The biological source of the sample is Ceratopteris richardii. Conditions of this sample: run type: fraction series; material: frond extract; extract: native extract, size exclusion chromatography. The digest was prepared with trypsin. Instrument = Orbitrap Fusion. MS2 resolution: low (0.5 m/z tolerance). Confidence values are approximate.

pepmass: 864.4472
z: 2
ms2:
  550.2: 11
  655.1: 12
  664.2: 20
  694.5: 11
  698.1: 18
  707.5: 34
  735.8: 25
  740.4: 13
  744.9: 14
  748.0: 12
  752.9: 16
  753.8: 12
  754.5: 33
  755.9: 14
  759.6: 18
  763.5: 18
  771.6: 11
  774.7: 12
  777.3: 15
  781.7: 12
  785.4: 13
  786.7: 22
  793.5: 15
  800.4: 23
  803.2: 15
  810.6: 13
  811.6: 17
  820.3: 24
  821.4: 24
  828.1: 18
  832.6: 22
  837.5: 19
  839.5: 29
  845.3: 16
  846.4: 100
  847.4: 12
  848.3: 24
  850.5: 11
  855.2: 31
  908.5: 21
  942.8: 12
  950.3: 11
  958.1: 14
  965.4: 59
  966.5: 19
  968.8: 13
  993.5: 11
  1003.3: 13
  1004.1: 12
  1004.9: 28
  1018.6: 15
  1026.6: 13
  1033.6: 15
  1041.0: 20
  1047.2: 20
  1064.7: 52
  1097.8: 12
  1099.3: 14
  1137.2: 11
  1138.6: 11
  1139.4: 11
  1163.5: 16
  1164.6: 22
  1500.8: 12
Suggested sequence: NISSYVVGDVESLAFK - 0.99
Chemical formula: C78H122N18O26 | Theoretical neutral mass: 1726.8778 Da | Explained intensity: 27% | Source protein: Diphosphomevalonate decarboxylase (KP509_03G050200, A0A8T2V3X2) | Precursor neutral mass: 1726.880 Da
Peak assignments: 664.2 is b_6, 694.5 is y_6, 707.5 is y_13^2, 763.5 is b_7, 793.5 is y_7, 820.3 is b_8, 855.2 is precursor-H2O^2, 908.5 is y_8, 965.4 is y_9, 966.5 is y_9+i, 1064.7 is y_10, 1163.5 is b_11 or y_11, 1500.8 is y_14